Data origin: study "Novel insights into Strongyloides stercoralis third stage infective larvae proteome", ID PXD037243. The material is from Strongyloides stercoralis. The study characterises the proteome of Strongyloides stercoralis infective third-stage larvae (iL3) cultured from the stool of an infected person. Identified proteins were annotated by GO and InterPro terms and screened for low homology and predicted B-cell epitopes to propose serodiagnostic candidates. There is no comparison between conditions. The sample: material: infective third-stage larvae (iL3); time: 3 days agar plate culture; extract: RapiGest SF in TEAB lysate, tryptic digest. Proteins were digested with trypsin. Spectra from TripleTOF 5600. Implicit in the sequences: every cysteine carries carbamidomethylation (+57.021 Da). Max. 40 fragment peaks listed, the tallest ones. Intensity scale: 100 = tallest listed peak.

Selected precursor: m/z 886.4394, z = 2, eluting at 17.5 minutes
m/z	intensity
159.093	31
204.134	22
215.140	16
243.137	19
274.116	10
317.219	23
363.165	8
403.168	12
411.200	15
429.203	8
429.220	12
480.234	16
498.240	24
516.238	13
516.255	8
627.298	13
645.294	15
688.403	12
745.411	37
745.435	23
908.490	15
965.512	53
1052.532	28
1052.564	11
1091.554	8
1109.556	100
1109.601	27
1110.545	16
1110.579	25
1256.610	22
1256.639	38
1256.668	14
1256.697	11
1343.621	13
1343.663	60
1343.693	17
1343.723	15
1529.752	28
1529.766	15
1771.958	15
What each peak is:
159.093: Imm-W
204.134: y2
215.140: a2
243.137: b2
317.219: y3
411.200: b3-H2O
429.220: b3
498.240: b4-H2O
516.238: b4
645.294: b5-H2O
688.403: y7
745.411: y8
908.490: y9
965.512: y10
1052.532: y11
1091.554: y12-H2O
1109.556: y12
1256.639: y13
1343.663: y14
1529.752: y15
Peptide: EIWSFGSGYGGNSILGK [0.99]
Calculated monoisotopic mass: 1770.8577 Da
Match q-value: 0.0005
From protein: Phosphoenolpyruvate carboxykinase [GTP] (A0A0K0EJZ6)
Order not fixed by the main ion series: E1-I2, G11-I14, G16-K17